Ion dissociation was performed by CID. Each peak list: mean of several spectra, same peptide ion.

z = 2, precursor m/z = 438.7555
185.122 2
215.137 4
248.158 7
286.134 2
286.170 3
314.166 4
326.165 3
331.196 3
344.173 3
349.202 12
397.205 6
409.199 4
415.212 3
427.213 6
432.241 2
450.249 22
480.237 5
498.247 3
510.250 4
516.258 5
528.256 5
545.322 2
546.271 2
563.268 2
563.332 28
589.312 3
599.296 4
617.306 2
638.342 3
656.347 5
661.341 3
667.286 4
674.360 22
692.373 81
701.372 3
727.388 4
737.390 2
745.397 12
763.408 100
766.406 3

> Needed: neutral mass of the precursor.
In daltons, 875.496, from (m/z − 1.00728) × 2.

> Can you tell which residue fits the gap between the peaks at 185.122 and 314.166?
The two peaks differ by 129.044; this matches glutamate (E), residue mass 129.043.

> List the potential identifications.
LAELTTTK
Posterior probability: 0.99

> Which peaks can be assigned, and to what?
b2+ (185.122) | LT internal (215.137) | y2+ (248.158) | a3+ (286.170) | b3+ (314.166) | ELT-H2O internal (326.165) | y3-H2O+ (331.196) | ELT internal (344.173) | y3+ (349.202) | AELT internal (415.212) | y4-H2O+ (432.241) | y4+ (450.249) | y5-H2O+ (545.322) | y5+ (563.332) | y6-H2O+ (674.360) | y6+ (692.373) | y7-H2O+ (745.397) | y7+ (763.408)

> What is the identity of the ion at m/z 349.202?
The signal at m/z 349.202 is annotated y3+: the last 3 residues (TTK), charge 1+.

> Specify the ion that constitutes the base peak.
The ion observed at m/z 763.408 is y7+. It represents the last 7 residues (AELTTTK), charge 1+.